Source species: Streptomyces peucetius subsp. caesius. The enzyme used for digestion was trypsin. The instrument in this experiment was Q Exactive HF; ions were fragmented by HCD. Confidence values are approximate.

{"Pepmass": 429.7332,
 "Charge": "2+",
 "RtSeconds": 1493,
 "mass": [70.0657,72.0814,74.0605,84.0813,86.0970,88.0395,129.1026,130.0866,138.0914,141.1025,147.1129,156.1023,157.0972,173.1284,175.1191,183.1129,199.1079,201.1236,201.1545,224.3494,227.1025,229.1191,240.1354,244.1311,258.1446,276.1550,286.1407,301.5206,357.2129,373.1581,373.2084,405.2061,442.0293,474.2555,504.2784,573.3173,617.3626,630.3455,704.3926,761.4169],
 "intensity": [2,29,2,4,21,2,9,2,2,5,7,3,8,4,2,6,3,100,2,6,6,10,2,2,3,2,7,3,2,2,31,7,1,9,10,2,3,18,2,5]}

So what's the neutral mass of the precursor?
The expression (m/z − 1.00728) × 2 evaluates to 857.452 Da.

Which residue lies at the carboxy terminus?
K, that is, lysine.

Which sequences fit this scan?
DLGVTPEK, probability 99%

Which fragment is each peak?
201.12 (a2), 373.21 (y3), 72.08 (immonium V), 86.10 (immonium L/I), 630.35 (y6), 229.12 (b2), 129.10 (y1-H2O), 474.26 (y4), 157.10 (int GV), 286.14 (b3), 147.11 (y1), 227.10 (int PE), 84.08 (immonium K-NH3), 258.14 (a3), 199.11 (int TP), 88.04 (a1), 276.16 (y2), 130.09 (y1-NH3), 70.07 (immonium P), 74.06 (immonium T)